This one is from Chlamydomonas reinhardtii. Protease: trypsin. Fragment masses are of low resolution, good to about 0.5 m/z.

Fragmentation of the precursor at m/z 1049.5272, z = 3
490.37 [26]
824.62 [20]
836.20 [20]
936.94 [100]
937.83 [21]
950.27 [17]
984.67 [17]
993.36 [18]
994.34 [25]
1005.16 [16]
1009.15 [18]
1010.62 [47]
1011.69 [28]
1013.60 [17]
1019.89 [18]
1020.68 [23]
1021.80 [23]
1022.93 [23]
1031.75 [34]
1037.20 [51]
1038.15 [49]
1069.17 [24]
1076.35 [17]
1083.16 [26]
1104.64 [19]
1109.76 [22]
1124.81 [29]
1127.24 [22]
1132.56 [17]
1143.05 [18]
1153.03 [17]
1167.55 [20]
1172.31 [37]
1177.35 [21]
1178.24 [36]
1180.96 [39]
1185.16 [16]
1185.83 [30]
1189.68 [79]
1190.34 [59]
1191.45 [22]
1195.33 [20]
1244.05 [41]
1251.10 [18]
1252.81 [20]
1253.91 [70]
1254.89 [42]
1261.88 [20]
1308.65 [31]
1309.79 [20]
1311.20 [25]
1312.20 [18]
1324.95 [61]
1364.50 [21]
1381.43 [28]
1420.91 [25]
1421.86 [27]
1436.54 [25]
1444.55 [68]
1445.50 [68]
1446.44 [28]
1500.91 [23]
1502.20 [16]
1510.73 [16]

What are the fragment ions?
824.62 (y7), 1010.62 (y8 +W), 1308.65 (y11 +GQL), 1421.86 (y12 +I), 1189.68 (y20++), 1253.91 (y21++ +K), 1311.20 (y22++ +D), 1069.17 (b19++), 1244.05 (b21++ +WY), 1364.50 (b24++ +GLA), 1420.91 (b25++ +L), 1500.91 (b26++ +C(+57.02)), 1011.69 (y8 M+1), 1309.79 (y11 M+1)

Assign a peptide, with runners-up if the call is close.
VAELLDKEGFHNEKDIGQLWYGLALC(+57.02)K (99%)